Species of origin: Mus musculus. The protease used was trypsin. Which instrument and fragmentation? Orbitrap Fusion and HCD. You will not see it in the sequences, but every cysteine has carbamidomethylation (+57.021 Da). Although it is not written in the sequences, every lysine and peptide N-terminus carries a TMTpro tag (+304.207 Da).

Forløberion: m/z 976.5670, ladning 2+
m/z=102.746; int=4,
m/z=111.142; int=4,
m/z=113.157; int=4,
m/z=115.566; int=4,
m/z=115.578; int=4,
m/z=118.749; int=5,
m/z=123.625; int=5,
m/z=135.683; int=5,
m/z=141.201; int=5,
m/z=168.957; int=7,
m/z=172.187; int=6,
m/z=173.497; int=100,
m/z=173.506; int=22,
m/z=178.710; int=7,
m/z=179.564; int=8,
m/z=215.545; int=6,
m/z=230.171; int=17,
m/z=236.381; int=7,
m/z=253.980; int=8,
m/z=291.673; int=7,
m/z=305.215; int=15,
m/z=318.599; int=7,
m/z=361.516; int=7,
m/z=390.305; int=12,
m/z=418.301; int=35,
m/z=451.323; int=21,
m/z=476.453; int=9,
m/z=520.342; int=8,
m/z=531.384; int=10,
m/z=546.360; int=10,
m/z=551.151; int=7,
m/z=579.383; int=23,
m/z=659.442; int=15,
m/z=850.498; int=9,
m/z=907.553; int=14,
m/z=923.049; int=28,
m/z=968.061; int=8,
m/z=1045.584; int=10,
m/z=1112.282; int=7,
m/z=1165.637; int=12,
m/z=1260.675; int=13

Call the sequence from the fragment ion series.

The precursor at m/z 976.5670 with charge 2+ has a neutral mass of 1951.119 Da.

The y series is read from the C-terminus and starts from water plus a proton (19.018):
y1 451.323: +432.305 = K(+304.21)
y2 579.383: +128.060 = Q
y 907.553: +328.170 = an unassigned stretch
y 1165.637: +258.084 = a mass that would fit E + E
Gap from the last y ion to MH+: 786.49 = an unassigned stretch

Reading from the N-terminal end, the b series starts at a proton (1.007):
b1 418.301: +417.294 = L/I with the terminal +304.21
b2 546.360: +128.059 = Q
b3 659.442: +113.082 = L/I
b 1045.584: +386.142 = an unassigned stretch
b 1260.675: +215.091 = a gap that may be N + T, or Q + S (this step gives no order)
Subtracting water and the last b ion from MH+: 673.44 = an unassigned stretch

From b 659.442, y 1165.637 and the neutral mass: 128.06 = Q
From b 1260.675, y 579.383 and the neutral mass: 113.08 = L/I

The steps fix LQLQ[258.084][215.091]LQK, where a mass stands for residues that they leave open. L is written for L/I.

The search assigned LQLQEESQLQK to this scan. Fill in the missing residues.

258.084 Da is EE, whose residues add up to 258.085.
215.091 Da is SQ, whose residues add up to 215.091.
Total: 1951.124 Da calculated, 1951.119 Da from the precursor.

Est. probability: 0.99
Peak assignments:
305.22,tag ion
390.31,a1
418.30,b1
451.32,y1
546.36,b2
579.38,y2
659.44,b3
907.55,y5
968.06,parent-NH3++
1045.58,b6
1165.64,y7
1260.68,b8